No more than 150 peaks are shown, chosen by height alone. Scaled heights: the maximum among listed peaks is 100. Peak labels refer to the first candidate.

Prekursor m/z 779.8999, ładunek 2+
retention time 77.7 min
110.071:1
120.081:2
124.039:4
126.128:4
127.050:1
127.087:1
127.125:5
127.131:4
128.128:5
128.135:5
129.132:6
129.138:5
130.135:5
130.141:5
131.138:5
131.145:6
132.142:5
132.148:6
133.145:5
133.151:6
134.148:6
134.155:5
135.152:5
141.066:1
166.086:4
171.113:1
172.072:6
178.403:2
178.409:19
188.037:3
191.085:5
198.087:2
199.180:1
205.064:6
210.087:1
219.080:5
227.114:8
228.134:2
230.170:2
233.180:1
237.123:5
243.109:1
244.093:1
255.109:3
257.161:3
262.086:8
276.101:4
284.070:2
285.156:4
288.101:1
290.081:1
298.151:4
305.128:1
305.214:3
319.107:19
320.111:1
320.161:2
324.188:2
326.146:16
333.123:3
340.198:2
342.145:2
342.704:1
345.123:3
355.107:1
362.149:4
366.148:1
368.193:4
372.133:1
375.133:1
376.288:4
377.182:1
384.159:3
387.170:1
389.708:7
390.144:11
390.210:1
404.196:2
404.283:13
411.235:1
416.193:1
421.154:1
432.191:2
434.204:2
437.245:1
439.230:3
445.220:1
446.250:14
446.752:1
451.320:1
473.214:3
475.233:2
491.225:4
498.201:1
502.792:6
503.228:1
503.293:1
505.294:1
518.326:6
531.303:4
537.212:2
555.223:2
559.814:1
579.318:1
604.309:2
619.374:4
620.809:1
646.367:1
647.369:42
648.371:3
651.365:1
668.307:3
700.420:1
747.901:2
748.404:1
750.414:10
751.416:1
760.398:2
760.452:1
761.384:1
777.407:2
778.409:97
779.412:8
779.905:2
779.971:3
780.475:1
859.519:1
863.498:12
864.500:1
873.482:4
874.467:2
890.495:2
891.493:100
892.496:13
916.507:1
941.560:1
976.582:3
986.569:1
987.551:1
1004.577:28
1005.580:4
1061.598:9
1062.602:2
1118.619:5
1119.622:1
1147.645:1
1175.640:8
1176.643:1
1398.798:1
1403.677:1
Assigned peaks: y1 166.09; y2 237.12; y3 384.16; y5 498.20; y6 555.22; y7 668.31; b1 404.28; b2 518.33; b3 647.37; b5 891.49; b6 1004.58; b7 1061.60; b8 1118.62; b9 1175.64; y3-64 320.16; y3-18 366.15; y4-64 377.18; y5-64 434.20; y6-64 491.23; y7-64 604.31; b4-18 760.40; b4-17 761.38; b5-18 873.48; b5-17 874.47; b6-18 986.57; b6-17 987.55; a1 376.29; a3 619.37; a5 863.50; a6 976.58; a9 1147.65; prec-64^2+ 747.90; prec^2+ 779.91; internal IG 171.11; internal GGG 172.07; internal M[Oxidation]A-28 191.09; internal GM[Oxidation] 205.06; internal M[Oxidation]A 219.08; internal IGG 228.13; internal NE 244.09; internal GGM[Oxidation] 262.09; internal GM[Oxidation]A 276.10; internal IGGG 285.16; internal GGGM[Oxidation] 319.11; internal GGM[Oxidation]A 333.12; internal NEM 375.13; imm F 120.08; whole tag 305.21; tag reporter 126.13; tag reporter 127.13; tag reporter 127.13; tag reporter 128.13; tag reporter 128.14; tag reporter 129.13; tag reporter 129.14; tag reporter 130.14; tag reporter 130.14; tag reporter 131.14; tag reporter 131.15; tag reporter 132.14; tag reporter 132.15; tag reporter 133.15; tag reporter 133.15; tag reporter 134.15; tag reporter 134.16; tag reporter 135.15; internal GGGM[Oxidation] isotope 320.11; b3 isotope 648.37; prec-64^2+ isotope 748.40; a5 isotope 864.50; b5 isotope 892.50; b6 isotope 1005.58; b7 isotope 1062.60; b8 isotope 1119.62; b9 isotope 1176.64
Top candidate: [TMTpro]-VNEMIIGGGM[Oxidation]AF, 99%
Calculated monoisotopic mass: 1557.7856 Da | Bonds covered: 10 of 11 | Precursor neutral mass: 1557.785 Da

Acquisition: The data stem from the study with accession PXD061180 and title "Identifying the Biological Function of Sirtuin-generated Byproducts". Organism of origin: Homo sapiens. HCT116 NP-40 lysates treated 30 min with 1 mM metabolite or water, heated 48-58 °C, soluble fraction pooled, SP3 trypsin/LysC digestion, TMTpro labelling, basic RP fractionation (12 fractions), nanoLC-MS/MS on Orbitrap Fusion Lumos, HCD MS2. The enzyme used for digestion was trypsin. Acquisition details: instrument Orbitrap Fusion Lumos, fragmentation HCD.